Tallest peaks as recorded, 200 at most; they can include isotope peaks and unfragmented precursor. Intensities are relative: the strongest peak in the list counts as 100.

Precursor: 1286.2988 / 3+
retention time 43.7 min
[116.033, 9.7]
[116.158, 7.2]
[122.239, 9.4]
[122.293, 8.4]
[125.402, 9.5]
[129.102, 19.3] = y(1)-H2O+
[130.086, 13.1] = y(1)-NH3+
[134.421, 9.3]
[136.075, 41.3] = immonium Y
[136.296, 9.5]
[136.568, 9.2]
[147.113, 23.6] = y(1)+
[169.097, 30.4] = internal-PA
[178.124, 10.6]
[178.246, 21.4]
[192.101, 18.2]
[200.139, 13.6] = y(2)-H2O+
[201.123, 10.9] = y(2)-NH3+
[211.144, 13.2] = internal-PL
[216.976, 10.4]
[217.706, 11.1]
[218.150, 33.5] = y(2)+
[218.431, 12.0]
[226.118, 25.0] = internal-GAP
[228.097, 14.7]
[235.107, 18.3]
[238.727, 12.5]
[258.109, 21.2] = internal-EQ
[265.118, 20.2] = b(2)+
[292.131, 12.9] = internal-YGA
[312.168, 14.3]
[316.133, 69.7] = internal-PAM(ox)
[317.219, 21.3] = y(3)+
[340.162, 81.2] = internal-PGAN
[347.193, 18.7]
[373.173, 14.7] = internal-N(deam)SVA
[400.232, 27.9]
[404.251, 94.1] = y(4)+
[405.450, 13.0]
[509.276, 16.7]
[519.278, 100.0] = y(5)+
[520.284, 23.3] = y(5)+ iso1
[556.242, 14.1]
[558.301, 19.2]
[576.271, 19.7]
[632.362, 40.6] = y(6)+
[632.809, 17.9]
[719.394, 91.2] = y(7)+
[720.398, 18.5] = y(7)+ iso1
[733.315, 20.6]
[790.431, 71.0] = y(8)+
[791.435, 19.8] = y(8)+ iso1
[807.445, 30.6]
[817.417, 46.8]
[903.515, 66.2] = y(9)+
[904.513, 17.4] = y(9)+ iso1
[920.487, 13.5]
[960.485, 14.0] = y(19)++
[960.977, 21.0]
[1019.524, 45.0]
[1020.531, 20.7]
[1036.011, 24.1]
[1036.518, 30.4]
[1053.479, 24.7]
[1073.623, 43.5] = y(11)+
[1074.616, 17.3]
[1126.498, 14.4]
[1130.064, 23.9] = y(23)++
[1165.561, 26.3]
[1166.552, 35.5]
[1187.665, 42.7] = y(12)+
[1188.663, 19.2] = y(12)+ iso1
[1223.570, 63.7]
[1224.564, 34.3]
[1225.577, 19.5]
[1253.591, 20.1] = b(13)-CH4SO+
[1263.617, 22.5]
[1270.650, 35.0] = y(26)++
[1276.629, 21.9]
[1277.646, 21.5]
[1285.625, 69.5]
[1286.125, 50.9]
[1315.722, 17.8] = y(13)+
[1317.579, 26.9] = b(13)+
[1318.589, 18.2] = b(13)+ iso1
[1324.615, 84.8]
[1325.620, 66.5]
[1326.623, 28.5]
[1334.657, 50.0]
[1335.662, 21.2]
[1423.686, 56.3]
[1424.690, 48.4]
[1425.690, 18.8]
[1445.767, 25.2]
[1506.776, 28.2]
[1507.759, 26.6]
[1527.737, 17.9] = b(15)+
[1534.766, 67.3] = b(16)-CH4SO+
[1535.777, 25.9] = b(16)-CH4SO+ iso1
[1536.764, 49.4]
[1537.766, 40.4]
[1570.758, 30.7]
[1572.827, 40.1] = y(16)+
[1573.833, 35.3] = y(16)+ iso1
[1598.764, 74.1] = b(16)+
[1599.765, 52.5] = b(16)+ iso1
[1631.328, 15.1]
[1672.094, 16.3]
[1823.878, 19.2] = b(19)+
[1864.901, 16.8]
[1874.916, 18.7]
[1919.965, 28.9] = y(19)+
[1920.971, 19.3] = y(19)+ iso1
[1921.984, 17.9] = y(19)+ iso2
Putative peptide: YTPAM(ox)PDGRPSGAPLAPGANPSYGAEQNGLLASLN(deam)SVAK [very likely]
Formula: C167H262N46O57S | Calculated mass: 3855.8738 Da | Error: +0.2 ppm | Intensity explained: 50% | Cleavages seen: 19 of 38

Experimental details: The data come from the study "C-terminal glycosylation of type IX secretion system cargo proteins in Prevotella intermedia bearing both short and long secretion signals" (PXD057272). The sample analysed here came from Prevotella intermedia ATCC 25611 = DSM 20706. Conditions of this sample: strain: ATCC 25611; medium: brain-heart infusion and tryptic soy broth with hemin, vitamin K and cysteine; time: 24 h growth. Digestion: trypsin. The spectra were recorded on Orbitrap Fusion Lumos.